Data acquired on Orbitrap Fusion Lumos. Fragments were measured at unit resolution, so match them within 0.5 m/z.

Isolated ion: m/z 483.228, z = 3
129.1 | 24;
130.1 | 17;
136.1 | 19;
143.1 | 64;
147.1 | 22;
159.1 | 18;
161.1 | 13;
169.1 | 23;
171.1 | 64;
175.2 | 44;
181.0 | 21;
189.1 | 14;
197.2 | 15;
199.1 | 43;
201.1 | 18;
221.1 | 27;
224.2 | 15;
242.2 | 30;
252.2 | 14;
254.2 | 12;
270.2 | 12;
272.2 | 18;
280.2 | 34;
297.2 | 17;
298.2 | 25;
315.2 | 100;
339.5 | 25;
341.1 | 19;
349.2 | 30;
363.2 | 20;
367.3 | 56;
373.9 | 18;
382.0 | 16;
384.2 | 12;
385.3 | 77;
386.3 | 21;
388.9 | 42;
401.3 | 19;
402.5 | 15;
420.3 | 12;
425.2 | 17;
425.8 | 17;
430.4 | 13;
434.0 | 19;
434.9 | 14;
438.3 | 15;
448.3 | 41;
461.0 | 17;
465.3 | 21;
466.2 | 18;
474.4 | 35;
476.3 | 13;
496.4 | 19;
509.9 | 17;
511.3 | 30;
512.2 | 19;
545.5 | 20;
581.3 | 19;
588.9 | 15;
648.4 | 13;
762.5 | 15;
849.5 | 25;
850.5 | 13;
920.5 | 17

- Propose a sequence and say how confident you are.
  VATSAASGGHGS[Phospho]PLR (prob. 99%)

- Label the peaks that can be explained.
  385.3: y3
143.1: a2
171.1: b2
367.3: y3-H2O
175.2: y1
474.4: y9 2+
511.3: y5-H3PO4
849.5: y9-H3PO4
386.3: y3 M+1
545.5: y11 2+
496.4: y11-H3PO4 2+
272.2: b3
373.9: y6 2+
920.5: y10-H3PO4
509.9: y10 2+
461.0: y10-H3PO4 2+
382.0: y8-H3PO4 2+
588.9: y12 2+
762.5: y8-H3PO4
648.4: y6-H3PO4
430.4: b5
850.5: y9-H3PO4 M+1
254.2: b3-H2O
420.3: b10 2+

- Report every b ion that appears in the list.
  b2, b3, b5 and b10.

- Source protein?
  MAP7 domain-containing protein 2 (Map7d2, A2AG50), residues 304 to 318.